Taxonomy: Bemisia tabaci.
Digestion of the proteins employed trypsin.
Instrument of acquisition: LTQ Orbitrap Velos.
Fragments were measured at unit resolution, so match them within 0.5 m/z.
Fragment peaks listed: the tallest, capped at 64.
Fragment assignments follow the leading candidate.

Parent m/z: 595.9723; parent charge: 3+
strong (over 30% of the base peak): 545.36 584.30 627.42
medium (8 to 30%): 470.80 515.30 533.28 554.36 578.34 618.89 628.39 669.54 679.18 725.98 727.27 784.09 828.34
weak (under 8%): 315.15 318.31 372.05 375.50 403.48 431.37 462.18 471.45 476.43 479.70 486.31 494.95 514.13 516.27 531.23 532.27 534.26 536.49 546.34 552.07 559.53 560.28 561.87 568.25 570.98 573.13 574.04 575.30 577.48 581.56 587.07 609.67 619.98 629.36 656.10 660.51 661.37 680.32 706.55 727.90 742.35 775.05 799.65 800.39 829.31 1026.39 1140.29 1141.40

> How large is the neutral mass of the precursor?
The m/z less the proton mass (1.00728), all multiplied by 3, is 1784.895 Da.

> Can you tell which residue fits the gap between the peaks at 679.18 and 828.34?
Taking the difference yields 149.16, in agreement with cysteine (C) with methylthio (MMTS) blocking, residue mass 149.00.

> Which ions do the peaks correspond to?
476.43	y4
533.28	y5 +G
479.70	y9(2+)
554.36	y10(2+) +C[+45.9877]
318.31	b3 +LGF
532.27	b5 +LT
679.18	b6 +F
828.34	b7 +C[+45.9877]
1026.39	b9 +PT
627.42	b11(2+) +NL
515.30	y5-18
742.35	y7-18
470.80	y9-18(2+)
545.36	y10-18(2+)
669.54	y12-18(2+)
725.98	y13-18(2+)
661.37	b6-18
534.26	y5 iso1
680.32	b6 iso1
829.31	b7 iso1

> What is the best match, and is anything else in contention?
LGFLTFC[+45.9877]PTNLGTTVR (99%)

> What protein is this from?
arginine kinase (BEMITA_LOCUS9986, A0A9P0CE32), residues 465 to 480 (other genes whose proteins hold it: 1).

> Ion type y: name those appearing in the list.
y4, y5, y9 and y10.